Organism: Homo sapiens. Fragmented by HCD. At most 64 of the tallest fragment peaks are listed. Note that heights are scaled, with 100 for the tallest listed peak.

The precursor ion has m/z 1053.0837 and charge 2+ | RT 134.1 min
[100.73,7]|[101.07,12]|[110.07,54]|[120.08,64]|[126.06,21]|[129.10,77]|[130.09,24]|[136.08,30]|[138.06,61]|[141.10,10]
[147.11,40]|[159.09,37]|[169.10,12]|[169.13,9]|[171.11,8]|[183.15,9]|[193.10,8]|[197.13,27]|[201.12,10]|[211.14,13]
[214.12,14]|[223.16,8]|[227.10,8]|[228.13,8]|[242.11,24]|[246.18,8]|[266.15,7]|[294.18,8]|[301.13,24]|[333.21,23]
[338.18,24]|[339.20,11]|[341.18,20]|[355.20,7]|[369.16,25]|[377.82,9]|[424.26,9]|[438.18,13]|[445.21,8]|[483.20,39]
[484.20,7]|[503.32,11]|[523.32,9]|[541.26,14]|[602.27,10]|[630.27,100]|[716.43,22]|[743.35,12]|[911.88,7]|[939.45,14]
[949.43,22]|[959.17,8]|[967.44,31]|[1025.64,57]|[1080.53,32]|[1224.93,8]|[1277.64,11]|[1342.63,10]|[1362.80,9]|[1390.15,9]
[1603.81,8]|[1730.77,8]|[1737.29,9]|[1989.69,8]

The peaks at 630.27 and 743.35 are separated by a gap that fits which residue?
A gap of 113.08 fits leucine or isoleucine (L/I), residue mass 113.08.

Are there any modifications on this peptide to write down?
Yes, the peptide is modified: cyclisation to pyroglutamate on the N-terminus.

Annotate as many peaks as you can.
101.07 -> Imm-Q, 110.07 -> Imm-H, 120.08 -> Imm-F, 129.10 -> y1-H2O, 130.09 -> y1-NH3, 147.11 -> y1, 159.09 -> Imm-W, 169.13 -> internal PV-CO, 171.11 -> internal GI, 183.15 -> internal LP-CO, 197.13 -> internal PV, 201.12 -> internal LS, 211.14 -> internal LP, 214.12 -> internal NV, 228.13 -> internal IN, 246.18 -> y2, 301.13 -> internal WN, 333.21 -> y3, 338.18 -> internal LSH, 369.16 -> b3, 424.26 -> internal PVIN, 483.20 -> b4, 503.32 -> y5, 523.32 -> internal PVINV, 602.27 -> a5, 630.27 -> b5, 716.43 -> y7, 743.35 -> b6, 939.45 -> a8, 949.43 -> b8-H2O, 967.44 -> b8, 1025.64 -> y10, 1080.53 -> b9, 1362.80 -> y13

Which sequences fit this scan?
#1 (pyro)-QAWNFLSHLPVINVGISVK 0.99

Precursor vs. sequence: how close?
The computed m/z is 1053.0807; the error is therefore +2.8 ppm.

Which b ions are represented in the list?
b3, b4, b5, b6, b8 and b9.

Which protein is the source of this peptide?
Activating signal cointegrator 1 complex subunit 3 (ASCC3, Q8N3C0), residues 2025 to 2043.